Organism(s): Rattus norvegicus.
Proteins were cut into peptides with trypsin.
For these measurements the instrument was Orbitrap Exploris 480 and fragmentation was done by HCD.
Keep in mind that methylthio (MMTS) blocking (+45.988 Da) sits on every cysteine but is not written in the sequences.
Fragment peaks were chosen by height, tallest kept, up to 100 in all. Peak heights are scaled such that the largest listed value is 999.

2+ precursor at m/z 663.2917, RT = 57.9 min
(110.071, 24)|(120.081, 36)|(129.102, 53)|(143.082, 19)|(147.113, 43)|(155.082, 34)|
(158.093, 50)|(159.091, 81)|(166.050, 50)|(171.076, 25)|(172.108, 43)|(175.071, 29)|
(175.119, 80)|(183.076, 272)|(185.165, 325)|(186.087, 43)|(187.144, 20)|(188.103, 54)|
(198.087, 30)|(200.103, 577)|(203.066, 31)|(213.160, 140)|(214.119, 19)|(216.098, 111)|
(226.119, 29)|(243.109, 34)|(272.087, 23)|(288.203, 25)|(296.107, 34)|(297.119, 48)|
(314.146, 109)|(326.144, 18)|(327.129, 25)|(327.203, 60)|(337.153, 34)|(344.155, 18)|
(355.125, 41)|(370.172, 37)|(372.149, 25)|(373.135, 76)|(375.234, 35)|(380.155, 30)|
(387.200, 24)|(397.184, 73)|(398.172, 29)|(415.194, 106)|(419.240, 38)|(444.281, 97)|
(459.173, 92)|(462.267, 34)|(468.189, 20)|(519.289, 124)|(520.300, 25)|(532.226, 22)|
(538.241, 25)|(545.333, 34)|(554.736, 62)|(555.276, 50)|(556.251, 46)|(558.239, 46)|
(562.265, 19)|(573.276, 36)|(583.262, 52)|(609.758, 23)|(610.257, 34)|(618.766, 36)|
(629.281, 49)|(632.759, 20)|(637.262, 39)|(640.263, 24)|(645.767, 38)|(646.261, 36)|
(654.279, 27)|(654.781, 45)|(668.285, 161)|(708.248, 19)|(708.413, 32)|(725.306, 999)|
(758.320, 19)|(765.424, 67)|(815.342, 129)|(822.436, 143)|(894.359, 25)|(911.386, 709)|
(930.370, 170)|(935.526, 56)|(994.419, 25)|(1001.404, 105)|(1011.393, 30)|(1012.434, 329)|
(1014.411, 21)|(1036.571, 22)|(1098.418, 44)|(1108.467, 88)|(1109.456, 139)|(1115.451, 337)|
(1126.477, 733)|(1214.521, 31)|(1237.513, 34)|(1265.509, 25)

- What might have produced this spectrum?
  {"AQNTWGCGSSLR": "secure"}

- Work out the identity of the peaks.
  y1-NH3 at 158.093, immonium W at 159.091, a2 at 172.108, int(SS) at 175.071, y1 at 175.119, b2-NH3 at 183.076, int(NT-CO) at 188.103, int(NT-H2O) at 198.087, b2 at 200.103, int(NT) at 216.098, int(QN) at 243.109, y2 at 288.203, b3-NH3 at 297.119, b3 at 314.146, int(QNT-H2O) at 326.144, int(QNT) at 344.155, y3 at 375.234, a4 at 387.200, b4-H2O at 397.184, b4-NH3 at 398.172, b4 at 415.194, y4 at 462.267, y5 at 519.289, y10-H2O++ at 554.736, b5-H2O at 583.262, y11-H2O++ at 618.766, prec-H2O++ at 654.279, prec-NH3++ at 654.781, y6 at 668.285, y7 at 725.306, y8-NH3 at 894.359, y8 at 911.386, y9-H2O at 994.419, y9 at 1012.434, y10-H2O at 1108.467, y10-NH3 at 1109.456, y10 at 1126.477, y11-NH3 at 1237.513